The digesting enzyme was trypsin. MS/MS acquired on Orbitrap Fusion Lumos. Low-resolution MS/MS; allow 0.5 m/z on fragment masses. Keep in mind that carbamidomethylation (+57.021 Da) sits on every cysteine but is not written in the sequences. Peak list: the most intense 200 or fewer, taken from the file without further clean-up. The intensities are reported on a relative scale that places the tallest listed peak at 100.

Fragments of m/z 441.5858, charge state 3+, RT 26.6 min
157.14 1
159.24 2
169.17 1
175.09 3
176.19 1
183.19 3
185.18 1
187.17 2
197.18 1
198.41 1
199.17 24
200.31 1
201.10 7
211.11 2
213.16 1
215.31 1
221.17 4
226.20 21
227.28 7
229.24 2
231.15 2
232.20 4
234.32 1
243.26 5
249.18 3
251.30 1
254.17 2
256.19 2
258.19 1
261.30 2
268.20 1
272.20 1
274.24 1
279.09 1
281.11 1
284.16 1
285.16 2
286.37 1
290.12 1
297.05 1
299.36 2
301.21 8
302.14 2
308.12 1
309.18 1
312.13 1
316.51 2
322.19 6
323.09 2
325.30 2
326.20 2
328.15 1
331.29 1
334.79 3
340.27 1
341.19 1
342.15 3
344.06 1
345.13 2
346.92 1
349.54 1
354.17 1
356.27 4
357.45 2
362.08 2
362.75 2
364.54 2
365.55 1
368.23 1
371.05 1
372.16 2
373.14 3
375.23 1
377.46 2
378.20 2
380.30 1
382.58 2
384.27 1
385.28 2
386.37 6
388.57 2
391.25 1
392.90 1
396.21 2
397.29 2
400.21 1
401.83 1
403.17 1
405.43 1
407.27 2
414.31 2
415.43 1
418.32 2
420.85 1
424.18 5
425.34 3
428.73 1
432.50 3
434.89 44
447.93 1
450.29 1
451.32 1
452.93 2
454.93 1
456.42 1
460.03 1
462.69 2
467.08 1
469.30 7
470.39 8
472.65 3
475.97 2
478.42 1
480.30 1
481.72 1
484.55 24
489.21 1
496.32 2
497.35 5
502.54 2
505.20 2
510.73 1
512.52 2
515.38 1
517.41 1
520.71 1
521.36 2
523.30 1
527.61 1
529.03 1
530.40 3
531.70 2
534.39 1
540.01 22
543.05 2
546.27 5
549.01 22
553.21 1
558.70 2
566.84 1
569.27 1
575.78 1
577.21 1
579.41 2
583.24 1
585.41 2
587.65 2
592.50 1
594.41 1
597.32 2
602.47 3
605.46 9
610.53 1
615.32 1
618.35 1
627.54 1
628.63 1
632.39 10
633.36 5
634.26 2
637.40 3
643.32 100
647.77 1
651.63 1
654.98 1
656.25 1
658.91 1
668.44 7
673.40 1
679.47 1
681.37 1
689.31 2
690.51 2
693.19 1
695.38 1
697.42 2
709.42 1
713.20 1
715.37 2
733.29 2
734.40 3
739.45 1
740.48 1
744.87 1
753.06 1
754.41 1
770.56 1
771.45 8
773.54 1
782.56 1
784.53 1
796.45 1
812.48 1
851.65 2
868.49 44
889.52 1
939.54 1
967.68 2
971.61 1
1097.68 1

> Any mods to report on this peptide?
No, nothing to report.

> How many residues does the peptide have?
12 residues in total.

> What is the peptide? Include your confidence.
LIEVPKPNAEGR (prob. 0.99)

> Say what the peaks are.
- 175.09: y1
- 199.17: a2
- 232.20: y2
- 322.19: y6²⁺
- 356.27: b3
- 386.37: y7²⁺
- 434.89: y8²⁺
- 484.55: y9²⁺
- 540.01: y10-H2O²⁺
- 546.27: y5
- 549.01: y10²⁺
- 605.46: y11²⁺
- 643.32: y6
- 771.45: y7
- 868.49: y8